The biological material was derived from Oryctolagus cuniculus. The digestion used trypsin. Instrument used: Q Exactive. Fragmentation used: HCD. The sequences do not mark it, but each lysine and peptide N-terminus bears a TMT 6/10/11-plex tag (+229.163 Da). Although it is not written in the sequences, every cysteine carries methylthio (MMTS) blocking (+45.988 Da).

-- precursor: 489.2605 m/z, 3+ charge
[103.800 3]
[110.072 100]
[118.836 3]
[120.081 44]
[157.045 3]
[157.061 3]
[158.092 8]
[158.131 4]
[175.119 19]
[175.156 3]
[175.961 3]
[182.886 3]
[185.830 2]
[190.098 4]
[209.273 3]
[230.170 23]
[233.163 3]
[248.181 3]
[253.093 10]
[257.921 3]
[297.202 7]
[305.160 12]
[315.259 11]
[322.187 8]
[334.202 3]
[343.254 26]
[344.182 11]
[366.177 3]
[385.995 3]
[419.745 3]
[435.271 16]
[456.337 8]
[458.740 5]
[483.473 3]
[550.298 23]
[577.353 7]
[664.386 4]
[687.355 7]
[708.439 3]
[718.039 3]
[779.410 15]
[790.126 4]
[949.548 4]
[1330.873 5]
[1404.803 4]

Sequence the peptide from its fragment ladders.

A precursor at m/z 489.2605 with charge 3+ means a neutral mass of 1464.760 Da.

y-ion ladder, read starting at the C-terminus, from H2O plus a proton (19.018):
y1 175.119: +156.101 = R
y2 322.187: +147.068 = F
y3 435.271: +113.084 = L/I
y4 550.298: +115.027 = D
y5 687.355: +137.057 = H
What remains between the final y ion and the whole peptide (MH+)? 778.41 = a stretch of undetermined residues

Reading the b ions from the N-terminus, with a proton (1.007) as the start:
b1 343.254: +342.247 = L/I with the terminal +229.16
b3 577.353: +234.099 = maybe A + Y, or F + S, or H + P; order not shown
b4 664.386: +87.033 = S
b5 779.410: +115.024 = D

Reading, N- to C-terminus: L[gap 234.099]SDHDLFR (unresolved stretches are given as masses). Leu and Ile weigh the same, so both are written L.

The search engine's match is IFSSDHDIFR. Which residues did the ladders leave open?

234.099 = FS (calculated 234.100)
The whole peptide comes to 1464.756 Da, against 1464.760 measured.

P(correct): 99%
Fragment matches: 110.072 (immonium H), 120.081 (immonium F), 343.254 (b1), 550.298 (y4), 230.170 (whole tag), 175.119 (y1), 435.271 (y3), 779.410 (b5), 305.160 (y2-NH3), 344.182 (y5 2+), 315.259 (a1), 253.093 (int. DH), 158.092 (y1-NH3), 322.187 (y2), 577.353 (b3), 687.355 (y5), 458.740 (b6 2+), 664.386 (b4), 366.177 (int. HDI)